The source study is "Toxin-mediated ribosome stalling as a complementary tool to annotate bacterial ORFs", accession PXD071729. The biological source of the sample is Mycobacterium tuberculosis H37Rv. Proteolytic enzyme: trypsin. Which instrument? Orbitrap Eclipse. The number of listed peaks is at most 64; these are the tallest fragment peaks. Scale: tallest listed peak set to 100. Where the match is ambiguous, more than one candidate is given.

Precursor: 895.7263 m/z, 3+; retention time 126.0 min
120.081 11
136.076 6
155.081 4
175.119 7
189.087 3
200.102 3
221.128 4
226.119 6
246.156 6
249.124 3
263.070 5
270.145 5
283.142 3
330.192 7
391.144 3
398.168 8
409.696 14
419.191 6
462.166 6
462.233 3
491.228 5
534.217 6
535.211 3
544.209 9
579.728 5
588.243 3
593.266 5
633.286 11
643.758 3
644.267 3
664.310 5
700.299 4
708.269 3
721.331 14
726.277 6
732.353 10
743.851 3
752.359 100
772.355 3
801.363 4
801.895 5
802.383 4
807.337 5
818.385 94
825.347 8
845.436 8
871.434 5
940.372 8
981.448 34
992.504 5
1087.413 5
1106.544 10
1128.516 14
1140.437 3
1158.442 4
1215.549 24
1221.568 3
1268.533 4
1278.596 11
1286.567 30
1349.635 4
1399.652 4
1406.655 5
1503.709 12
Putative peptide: FTC[Carbamidomethyl]TTDVDM[Oxidation]AQIASFYPGAMSEAR
Conf.: 99%
PTMs: carbamidomethylation on C3 and oxidation on M9
Error: +0.5 ppm
Explained intensity: 51%
Bonds covered: 16 of 23
Taxon: Mycobacterium tuberculosis
Observed mass: 2684.157 Da
Residues whose order the peaks leave open: F1-T2, C3-D6, Q11-A13, S21-E22
Peak identities:
175.12,y1
246.16,y2
462.23,y4
593.27,y5
664.31,y6
721.33,y7
818.39,y8
409.70,y8^2
981.45,y9
491.23,y9^2
1128.52,y10
1215.55,y11
249.12,b2
726.28,b6
825.35,b7
940.37,b8
1087.41,b9
1158.44,b10
801.36,y8-NH3
391.14,b3-H2O
708.27,b6-H2O
807.34,b7-H2O
1140.44,b10-H2O
221.13,a2
155.08,int. PG
200.10,int. AQ
226.12,int. PGA
263.07,int. DM[Oxidation]
462.17,int. DM[Oxidation]AQ
120.08,F immonium
136.08,Y immonium